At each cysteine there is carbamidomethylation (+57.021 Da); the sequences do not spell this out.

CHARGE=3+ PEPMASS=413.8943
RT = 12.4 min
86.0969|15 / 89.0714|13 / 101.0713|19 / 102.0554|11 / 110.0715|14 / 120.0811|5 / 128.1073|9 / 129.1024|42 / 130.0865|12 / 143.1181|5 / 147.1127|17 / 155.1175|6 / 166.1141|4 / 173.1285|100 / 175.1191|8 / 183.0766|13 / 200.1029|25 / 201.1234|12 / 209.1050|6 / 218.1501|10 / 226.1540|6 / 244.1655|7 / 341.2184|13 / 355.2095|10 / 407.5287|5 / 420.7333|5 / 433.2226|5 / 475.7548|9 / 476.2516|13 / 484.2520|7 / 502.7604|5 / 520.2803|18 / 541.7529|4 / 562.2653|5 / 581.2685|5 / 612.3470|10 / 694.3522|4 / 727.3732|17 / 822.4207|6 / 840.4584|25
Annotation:
* 147.1127 = y1
* 218.1501 = y2
* 355.2095 = y3
* 484.2520 = y4
* 612.3470 = y5
* 727.3732 = y6
* 840.4584 = y7
* 420.7333 = y7 2+
* 520.2803 = y9 2+
* 201.1234 = b2
* 129.1024 = y1-H2O
* 130.0865 = y1-NH3
* 475.7548 = y8-H2O 2+
* 476.2516 = y8-NH3 2+
* 502.7604 = b9-H2O 2+
* 173.1285 = a2
* 244.1655 = a3
* 200.1029 = internal AQ
* 209.1050 = internal HA
* 86.0969 = L/I immonium
* 101.0713 = Q immonium
* 102.0554 = E immonium
* 110.0715 = H immonium
Candidate: TVAQLDKEHAK 0.99
Modifications: none
Molecular formula: C53H90N16O18
Monoisotopic mass: 1238.6619 Da
Bonds covered: 8 of 10
Protein: MTSS1 (MEDL_6656, A0A8S3Q9U2)
Location: 15-25
Protein's organism: Mytilus edulis
Stretches of unproven order: T1-V2, A3-Q4

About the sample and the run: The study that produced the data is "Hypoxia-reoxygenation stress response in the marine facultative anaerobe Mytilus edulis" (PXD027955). The sample originates from Mytilus edulis. Conditions of this sample: material: digestive gland mitochondria; extract: phosphoprotein enrichment; treatment: normoxic control. For digestion, trypsin was used. For these measurements the instrument was Q Exactive.